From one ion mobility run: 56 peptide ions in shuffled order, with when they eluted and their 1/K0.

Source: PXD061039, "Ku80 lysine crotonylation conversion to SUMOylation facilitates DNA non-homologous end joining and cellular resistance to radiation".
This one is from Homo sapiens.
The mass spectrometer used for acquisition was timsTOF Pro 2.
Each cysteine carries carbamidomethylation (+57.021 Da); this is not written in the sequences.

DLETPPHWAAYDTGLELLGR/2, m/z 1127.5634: 72.5 min, 1/K0 1.261
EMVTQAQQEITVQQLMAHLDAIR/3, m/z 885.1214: 77.1 min, 1/K0 1.101
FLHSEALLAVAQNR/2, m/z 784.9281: 39.1 min, 1/K0 1.067
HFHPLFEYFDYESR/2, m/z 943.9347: 50.8 min, 1/K0 1.165
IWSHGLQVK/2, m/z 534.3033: 13.0 min, 1/K0 0.903
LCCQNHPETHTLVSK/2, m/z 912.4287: 6.1 min, 1/K0 1.137
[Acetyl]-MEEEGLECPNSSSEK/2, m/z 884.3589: 28.9 min, 1/K0 1.095
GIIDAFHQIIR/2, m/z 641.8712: 58.0 min, 1/K0 0.985
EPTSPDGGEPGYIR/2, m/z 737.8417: 16.2 min, 1/K0 1.009
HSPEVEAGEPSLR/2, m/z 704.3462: 10.9 min, 1/K0 0.977
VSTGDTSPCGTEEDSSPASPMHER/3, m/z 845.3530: 12.2 min, 1/K0 0.970
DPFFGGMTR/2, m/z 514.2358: 37.3 min, 1/K0 0.855
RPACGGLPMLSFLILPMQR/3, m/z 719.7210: 83.0 min, 1/K0 0.881
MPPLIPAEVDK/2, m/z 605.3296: 42.6 min, 1/K0 0.923
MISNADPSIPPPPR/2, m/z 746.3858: 28.1 min, 1/K0 0.982
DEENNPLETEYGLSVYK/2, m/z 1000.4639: 54.2 min, 1/K0 1.172
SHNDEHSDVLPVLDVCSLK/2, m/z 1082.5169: 46.6 min, 1/K0 1.226
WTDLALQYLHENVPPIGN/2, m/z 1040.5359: 75.4 min, 1/K0 1.198
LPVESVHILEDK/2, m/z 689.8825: 33.4 min, 1/K0 1.023
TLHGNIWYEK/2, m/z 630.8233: 15.9 min, 1/K0 0.958
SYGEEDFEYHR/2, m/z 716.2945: 14.9 min, 1/K0 0.995
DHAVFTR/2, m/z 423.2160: 2.9 min, 1/K0 0.799
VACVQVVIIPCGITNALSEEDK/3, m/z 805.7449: 75.6 min, 1/K0 0.966
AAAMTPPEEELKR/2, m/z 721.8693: 14.0 min, 1/K0 1.026
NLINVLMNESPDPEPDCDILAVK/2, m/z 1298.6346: 80.0 min, 1/K0 1.336
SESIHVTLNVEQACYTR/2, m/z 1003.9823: 34.5 min, 1/K0 1.183
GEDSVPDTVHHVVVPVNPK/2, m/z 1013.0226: 26.4 min, 1/K0 1.192
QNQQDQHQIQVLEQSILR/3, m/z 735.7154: 48.5 min, 1/K0 0.907
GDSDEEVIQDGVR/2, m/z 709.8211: 18.6 min, 1/K0 0.993
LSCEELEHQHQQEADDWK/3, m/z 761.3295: 16.4 min, 1/K0 0.950
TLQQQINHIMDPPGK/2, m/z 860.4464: 35.9 min, 1/K0 1.162
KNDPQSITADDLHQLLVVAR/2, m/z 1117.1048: 55.5 min, 1/K0 1.268
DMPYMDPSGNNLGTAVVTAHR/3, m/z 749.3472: 46.3 min, 1/K0 1.001
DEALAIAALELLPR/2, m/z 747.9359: 84.5 min, 1/K0 1.118
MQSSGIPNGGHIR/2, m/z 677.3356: 8.0 min, 1/K0 0.987
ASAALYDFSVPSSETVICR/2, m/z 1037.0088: 58.5 min, 1/K0 1.199
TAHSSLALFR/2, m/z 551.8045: 18.6 min, 1/K0 0.905
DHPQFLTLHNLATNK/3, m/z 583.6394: 31.3 min, 1/K0 0.866
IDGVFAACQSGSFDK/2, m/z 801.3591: 34.1 min, 1/K0 1.058
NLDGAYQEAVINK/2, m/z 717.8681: 25.7 min, 1/K0 0.998
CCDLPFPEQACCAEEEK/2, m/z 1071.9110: 36.6 min, 1/K0 1.181
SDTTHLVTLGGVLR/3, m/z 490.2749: 40.6 min, 1/K0 0.814
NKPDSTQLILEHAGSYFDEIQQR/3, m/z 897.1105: 55.7 min, 1/K0 1.012
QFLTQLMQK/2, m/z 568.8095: 41.2 min, 1/K0 0.922
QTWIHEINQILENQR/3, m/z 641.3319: 60.2 min, 1/K0 0.895
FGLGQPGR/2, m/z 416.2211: 13.6 min, 1/K0 0.767
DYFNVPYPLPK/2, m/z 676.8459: 61.9 min, 1/K0 0.978
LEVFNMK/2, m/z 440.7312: 30.0 min, 1/K0 0.794
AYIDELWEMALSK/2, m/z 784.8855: 80.6 min, 1/K0 1.069
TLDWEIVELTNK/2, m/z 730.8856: 63.0 min, 1/K0 1.015
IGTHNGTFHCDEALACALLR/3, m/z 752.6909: 40.5 min, 1/K0 0.947
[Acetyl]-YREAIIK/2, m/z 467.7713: 17.9 min, 1/K0 0.832
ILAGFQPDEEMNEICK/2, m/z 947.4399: 50.1 min, 1/K0 1.141
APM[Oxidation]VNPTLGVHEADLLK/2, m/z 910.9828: 41.2 min, 1/K0 1.141
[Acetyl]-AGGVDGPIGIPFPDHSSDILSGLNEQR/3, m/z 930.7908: 79.2 min, 1/K0 1.116
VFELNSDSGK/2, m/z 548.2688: 15.6 min, 1/K0 0.893